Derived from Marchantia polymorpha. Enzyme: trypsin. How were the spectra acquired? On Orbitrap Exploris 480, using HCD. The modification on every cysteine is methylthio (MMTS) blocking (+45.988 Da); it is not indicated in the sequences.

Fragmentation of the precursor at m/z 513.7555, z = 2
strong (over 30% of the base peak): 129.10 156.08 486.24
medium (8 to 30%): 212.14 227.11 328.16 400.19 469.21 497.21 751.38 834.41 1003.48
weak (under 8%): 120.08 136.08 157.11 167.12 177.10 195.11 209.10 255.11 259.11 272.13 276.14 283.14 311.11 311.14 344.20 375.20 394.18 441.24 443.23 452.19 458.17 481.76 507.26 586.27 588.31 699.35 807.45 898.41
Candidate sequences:
1. KM(ox)YFLTAH (0.99)
Error: -3.9 ppm
Intensity explained: 46%
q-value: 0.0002
Protein match: Protease 1 (P15636)
Termini: one end was not made by the enzyme
Identified fragments:
156.08 → y1 +H
227.11 → y2 +A
328.16 → y3 +T
441.24 → y4 +L
588.31 → y5 +F
751.38 → y6 +Y
898.41 → y7 +M(ox)
276.14 → b2 +KM(ox)
586.27 → b4 +YF
699.35 → b5 +L
209.10 → y2-H2O
834.41 → y7-CH4SO
212.14 → b2-CH4SO
259.11 → b2-NH3
375.20 → b3-CH4SO
481.76 → prec-CH4SO++
458.17 → M(ox)YF internal
120.08 → immonium F
136.08 → immonium Y